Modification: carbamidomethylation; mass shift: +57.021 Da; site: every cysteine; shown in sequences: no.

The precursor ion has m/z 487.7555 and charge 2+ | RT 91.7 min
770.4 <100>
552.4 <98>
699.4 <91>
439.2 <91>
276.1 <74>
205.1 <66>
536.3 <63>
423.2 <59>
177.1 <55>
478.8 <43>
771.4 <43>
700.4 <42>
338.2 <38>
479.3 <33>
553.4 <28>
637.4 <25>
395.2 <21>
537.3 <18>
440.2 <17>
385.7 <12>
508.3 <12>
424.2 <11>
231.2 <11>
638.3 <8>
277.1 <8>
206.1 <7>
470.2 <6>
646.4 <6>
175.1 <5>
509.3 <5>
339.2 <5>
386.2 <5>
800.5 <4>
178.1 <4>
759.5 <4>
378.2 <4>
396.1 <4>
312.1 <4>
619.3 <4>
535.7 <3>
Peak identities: y1 175.1 | a2 177.1 | b2 205.1 | b3 276.1 | y2 338.2 | y6^2+ 385.7 | a4 395.2 | b4 423.2 | b4 iso1 424.2 | y3 439.2 | y3 iso1 440.2 | precursor-18^2+ 478.8 | a5 508.3 | b5 536.3 | b5 iso1 537.3 | y4 552.4 | y4 iso1 553.4 | b6-18 619.3 | b6 637.4 | b6 iso1 638.3 | y5 699.4 | y5 iso1 700.4 | y6 770.4 | y6 iso1 771.4 | b7 800.5
Matches:
  GFAFLTYR | very strong
Intensity explained: 90%; Source protein: RRM domain-containing protein (AB1Y20_006606, A0AB34IZB2); Organism: Prymnesium parvum

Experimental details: Species of origin: Prymnesium parvum. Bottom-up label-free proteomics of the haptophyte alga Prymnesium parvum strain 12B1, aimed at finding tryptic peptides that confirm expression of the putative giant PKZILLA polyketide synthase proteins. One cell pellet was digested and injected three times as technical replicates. Conditions of this sample: strain: 12B1; material: lyophilized cell pellet; extract: tryptic peptides (urea/SDS lysate). The proteins had been digested by trypsin. MS/MS on Orbitrap Fusion, fragmentation by CID. The fragment scans are low resolution (about ±0.5 m/z).